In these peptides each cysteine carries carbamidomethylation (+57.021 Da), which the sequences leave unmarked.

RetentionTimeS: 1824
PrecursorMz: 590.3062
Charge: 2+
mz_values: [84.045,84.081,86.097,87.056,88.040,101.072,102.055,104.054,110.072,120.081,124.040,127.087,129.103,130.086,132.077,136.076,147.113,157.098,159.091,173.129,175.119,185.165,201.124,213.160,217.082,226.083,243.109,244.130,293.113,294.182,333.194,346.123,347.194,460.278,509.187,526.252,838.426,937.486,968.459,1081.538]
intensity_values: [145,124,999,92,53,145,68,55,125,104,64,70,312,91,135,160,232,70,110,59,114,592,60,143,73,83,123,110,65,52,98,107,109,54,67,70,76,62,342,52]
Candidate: NQVNVVSEYK (85%)
Chemical formula: C51H82N14O18
Calculated mass: 1178.5932 Da
Error: +4.0 ppm
Explained intensity: 30%
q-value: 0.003
Order not shown by the fragments: N1-Q2, N4-V6, S7-Y9
Matched peaks: 84.045: immonium E-H2O, 84.081: immonium K-NH3, 87.056: a1, 101.072: immonium Q, 102.055: immonium E, 129.103: y1-H2O, 130.086: y1-NH3, 136.076: immonium Y, 147.113: y1, 226.083: b2-NH3, 243.109: b2, 526.252: y4, 838.426: y7

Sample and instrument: The enzyme used for digestion was trypsin. The experiment used HCD for fragmentation.